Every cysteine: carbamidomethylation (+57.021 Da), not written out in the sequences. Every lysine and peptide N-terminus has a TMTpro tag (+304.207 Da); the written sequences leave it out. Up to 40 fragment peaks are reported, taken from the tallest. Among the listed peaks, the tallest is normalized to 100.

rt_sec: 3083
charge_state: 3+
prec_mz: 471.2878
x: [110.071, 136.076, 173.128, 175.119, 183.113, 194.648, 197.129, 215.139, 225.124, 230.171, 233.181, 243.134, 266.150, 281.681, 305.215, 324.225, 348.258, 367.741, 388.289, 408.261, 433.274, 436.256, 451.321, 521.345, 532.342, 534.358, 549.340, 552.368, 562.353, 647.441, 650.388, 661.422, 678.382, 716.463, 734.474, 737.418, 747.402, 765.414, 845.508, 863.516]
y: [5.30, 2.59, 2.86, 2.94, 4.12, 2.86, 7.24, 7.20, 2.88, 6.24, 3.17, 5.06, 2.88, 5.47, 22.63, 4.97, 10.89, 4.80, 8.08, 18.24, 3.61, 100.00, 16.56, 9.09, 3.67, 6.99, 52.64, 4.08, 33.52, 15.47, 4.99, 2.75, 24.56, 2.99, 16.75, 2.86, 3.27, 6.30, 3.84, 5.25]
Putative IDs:
* MIESLT[-18.0106]K	0.75
Precursor neutral mass: 1410.842 Da
Fragment matches:
451.321	y1
534.358	y2
647.441	y3
324.225	y3^2
734.474	y4
367.741	y4^2
863.516	y5
436.256	b1
549.340	b2
678.382	b3
765.414	b4
716.463	y4-18
845.508	y5-18
747.402	b4-18
408.261	a1
521.345	a2
650.388	a3
737.418	a4
197.129	internal-LT[-18.0106]
215.139	internal-IE-28
225.124	internal-IE-18
243.134	internal-IE
305.215	tag ion

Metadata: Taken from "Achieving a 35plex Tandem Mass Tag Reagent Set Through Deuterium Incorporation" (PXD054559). The sample is from Homo sapiens. Sample details: material: cells. Proteins were subjected to digestion with trypsin. Precursor fragmentation: HCD.